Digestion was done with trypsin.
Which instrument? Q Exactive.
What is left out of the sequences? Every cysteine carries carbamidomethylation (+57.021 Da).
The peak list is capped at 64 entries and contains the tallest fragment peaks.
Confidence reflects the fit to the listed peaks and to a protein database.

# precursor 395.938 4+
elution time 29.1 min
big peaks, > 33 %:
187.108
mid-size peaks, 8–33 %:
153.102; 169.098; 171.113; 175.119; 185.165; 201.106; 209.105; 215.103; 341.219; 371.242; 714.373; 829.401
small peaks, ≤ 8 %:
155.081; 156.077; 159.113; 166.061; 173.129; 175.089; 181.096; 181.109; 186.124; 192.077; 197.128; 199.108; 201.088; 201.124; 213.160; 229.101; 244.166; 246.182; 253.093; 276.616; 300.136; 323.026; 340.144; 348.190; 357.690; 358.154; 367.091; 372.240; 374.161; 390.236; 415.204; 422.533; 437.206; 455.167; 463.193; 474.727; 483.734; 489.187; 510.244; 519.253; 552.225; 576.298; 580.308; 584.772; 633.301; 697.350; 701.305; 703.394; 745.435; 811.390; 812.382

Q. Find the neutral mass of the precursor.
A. From (m/z − 1.00728) × 4 we get 1579.723 Da.

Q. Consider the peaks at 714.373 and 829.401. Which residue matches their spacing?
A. The observed gap, 115.028, agrees with the residue mass of asparagine (N) with deamidation, 115.027.

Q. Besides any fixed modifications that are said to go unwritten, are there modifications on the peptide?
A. Yes, as follows: deamidation on N8.

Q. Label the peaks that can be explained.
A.
244.166,y2 +PK
341.219,y3 +P
171.113,y3(2+)
714.373,y6 +GCR
357.690,y6(2+)
829.401,y7 +N[+0.9840]
415.204,y7(2+)
483.734,y8(2+) +H
519.253,y9(2+) +A
584.772,y10(2+) +M
633.301,y11(2+) +P
422.533,y11(3+)
215.103,b2 +DV
697.350,y6-NH3
812.382,y7-NH3
187.108,a2
173.129,int(VT-CO)
181.096,int(TP-H2O)
181.109,int(AH-CO)
199.108,int(TP)
201.106,int(PM-CO)
201.124,int(VT)
209.105,int(AH)
229.101,int(PM)
253.093,int(HN[+0.9840])
300.136,int(PMA)
340.144,int(MAH)
374.161,int(GCR)
489.187,int(N[+0.9840]GCR)
552.225,int(PMAHN[+0.9840])

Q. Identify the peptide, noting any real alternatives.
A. DVTPMAHN[+0.9840]GCRPPK (near certain)